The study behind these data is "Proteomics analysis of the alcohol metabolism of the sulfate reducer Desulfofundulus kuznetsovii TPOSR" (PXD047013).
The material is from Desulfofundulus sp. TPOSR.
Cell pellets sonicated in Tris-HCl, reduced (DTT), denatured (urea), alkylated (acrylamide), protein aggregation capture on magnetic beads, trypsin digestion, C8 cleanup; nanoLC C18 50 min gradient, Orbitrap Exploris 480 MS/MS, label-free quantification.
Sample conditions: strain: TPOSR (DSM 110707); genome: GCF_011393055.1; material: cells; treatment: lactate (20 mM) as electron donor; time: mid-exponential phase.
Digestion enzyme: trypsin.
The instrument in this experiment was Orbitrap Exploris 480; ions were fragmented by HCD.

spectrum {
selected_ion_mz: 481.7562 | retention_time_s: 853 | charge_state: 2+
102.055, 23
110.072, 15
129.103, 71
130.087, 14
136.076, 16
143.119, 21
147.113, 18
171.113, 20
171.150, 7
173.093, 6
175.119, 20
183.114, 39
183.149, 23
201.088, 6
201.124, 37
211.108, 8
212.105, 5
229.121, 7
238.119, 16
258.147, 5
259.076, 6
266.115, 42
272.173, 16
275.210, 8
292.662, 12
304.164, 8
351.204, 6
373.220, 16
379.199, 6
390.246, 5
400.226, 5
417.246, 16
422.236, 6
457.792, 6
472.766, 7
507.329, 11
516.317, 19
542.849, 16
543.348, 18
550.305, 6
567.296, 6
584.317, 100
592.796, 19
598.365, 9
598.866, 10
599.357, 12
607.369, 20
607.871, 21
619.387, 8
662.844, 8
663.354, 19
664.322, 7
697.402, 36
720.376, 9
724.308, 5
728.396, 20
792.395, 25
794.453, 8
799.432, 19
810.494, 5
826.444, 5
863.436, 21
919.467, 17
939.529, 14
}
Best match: VAEM[Oxidation]VLER (near certain, 99%)
Modified residues: oxidation on M4 | Precursor mass error: +7.9 ppm | Explained intensity: 24% | Cleavages seen: 7 of 7 | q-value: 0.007 | Neutral mass: 961.498 Da
Matched peaks: immonium E (102.055) | a2 (143.119) | b2 (171.113) | y1 (175.119) | y2 (304.164) | y3-NH3 (400.226) | y3 (417.246) | y4 (516.317) | y5-CH4SO (599.357) | y5 (663.354) | y6-CH4SO (728.396) | y6 (792.395) | y7-CH4SO (799.432) | y7 (863.436)